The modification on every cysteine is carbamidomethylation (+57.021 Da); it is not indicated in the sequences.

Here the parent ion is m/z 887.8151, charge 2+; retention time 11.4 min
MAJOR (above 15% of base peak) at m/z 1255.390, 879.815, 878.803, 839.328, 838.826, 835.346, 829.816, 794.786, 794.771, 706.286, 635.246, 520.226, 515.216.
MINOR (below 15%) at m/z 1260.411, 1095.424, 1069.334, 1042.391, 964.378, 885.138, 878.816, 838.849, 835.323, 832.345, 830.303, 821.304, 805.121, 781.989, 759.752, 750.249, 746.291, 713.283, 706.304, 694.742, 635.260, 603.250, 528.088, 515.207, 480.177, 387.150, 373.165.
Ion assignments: y4+ (520.226), y5+ (635.246), y6+ (706.286), y7+ (835.323), y8+ (964.378), y10+ (1260.411), y11++ (694.742), y13++ (794.786), b4+ (387.150), b5+ (515.207), b9+ (1069.334), b11+ (1255.390), y3-H2O+ (373.165), y12-H2O++ (750.249), b7-H3PO4+ (713.283), b10-H3PO4+ (1042.391), parent-H3PO4++ (838.826), parent-H2O++ (878.803), parent-H3PO4++ iso1 (839.328)
Leading candidate: GEAEQS[+79.9663]EEEADEEDK (confidence 0.99)
Formula: C65H100N17O39P
Error: +3.1 ppm
Share of listed intensity explained: 67%
Bonds covered: 8 of 14
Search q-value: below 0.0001
Protein: Microtubule-associated protein 1B (MAP1B, P46821)
Residues whose order the peaks leave open: G1-E2, A3-E4, S6-E7, E12-K15

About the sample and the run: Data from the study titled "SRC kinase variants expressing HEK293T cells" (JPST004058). Source species: Homo sapiens. Conditions of this sample: strain: HEK293T; material: cell lysate; extract: TiO2 phosphopeptide enrichment. Proteolysis was carried out with trypsin.